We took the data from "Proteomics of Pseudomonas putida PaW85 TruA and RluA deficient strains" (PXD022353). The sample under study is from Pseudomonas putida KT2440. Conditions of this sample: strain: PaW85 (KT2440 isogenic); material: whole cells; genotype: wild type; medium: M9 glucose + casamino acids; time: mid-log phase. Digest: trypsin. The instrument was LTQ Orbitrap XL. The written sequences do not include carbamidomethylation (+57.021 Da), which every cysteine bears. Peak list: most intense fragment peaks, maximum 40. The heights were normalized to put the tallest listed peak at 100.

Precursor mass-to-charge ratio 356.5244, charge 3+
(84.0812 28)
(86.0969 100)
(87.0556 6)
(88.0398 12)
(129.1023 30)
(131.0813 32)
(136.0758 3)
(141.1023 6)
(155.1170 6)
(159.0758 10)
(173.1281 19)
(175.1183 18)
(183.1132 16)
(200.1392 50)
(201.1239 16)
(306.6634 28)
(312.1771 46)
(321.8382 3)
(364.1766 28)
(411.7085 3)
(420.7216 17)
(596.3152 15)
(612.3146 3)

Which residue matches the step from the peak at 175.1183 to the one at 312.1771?
The observed gap, 137.0588, agrees with the residue mass of histidine (H), 137.0589.

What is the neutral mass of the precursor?
1066.551 Da, from (m/z − 1.00728) × 3.

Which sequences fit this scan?
NILDGKDHR
How sure: confident

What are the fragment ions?
84.08 immonium K-NH3, 86.10 immonium L/I, 87.06 a1, 88.04 immonium D, 175.12 y1, 200.14 a2, 306.66 y5 2+, 312.18 y2, 364.18 y6 2+, 411.71 y7-H2O 2+, 420.72 y7 2+, 612.31 y5

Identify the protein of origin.
Phospho-2-dehydro-3-deoxyheptonate aldolase (aroF-I, Q88KG6), residues 58 to 66.

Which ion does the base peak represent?
At m/z 86.0969: immonium L/I, corresponding to the immonium ion of leucine or isoleucine.

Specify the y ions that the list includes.
y1, y2, y5, y6 and y7.

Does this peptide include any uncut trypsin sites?
1: after K6.